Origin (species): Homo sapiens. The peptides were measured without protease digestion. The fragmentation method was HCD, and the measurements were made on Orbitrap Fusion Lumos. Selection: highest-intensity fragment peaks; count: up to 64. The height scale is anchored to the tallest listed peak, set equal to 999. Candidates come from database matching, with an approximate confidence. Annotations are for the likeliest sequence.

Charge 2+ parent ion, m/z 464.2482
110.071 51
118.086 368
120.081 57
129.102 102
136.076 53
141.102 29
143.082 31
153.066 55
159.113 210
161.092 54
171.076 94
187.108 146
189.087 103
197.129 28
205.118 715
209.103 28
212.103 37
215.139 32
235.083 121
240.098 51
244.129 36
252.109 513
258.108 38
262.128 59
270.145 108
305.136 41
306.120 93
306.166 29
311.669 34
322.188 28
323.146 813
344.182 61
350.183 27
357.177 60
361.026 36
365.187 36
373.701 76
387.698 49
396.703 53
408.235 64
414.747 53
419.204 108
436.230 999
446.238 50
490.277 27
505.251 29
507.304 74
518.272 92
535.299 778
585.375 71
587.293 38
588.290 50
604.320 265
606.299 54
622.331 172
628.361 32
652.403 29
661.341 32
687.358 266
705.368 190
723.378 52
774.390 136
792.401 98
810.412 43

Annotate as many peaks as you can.
118.09 y1 +V
205.12 y2 +S
306.17 y3 +T
252.11 b2 +NH
323.15 b3 +A
436.23 b4 +I
535.30 b5 +V
622.33 b6 +S
311.67 b6++
723.38 b7 +T
810.41 b8 +S
187.11 y2-H2O
235.08 b2-NH3
305.14 b3-H2O
306.12 b3-NH3
419.20 b4-NH3
518.27 b5-NH3
604.32 b6-H2O
705.37 b7-H2O
792.40 b8-H2O
396.70 b8-H2O++
408.24 a4
507.30 a5
161.09 internal ST-CO
171.08 internal ST-H2O
189.09 internal ST
209.10 internal HA
322.19 internal HAI
110.07 Imm-H

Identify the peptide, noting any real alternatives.
NHAIVSTSV (prob. 0.99)

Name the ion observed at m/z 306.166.
The m/z 306.166 peak is y3, meaning the last 3 residues (TSV), charge 1+.

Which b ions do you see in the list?
b2, b3, b4, b5, b6, b7 and b8.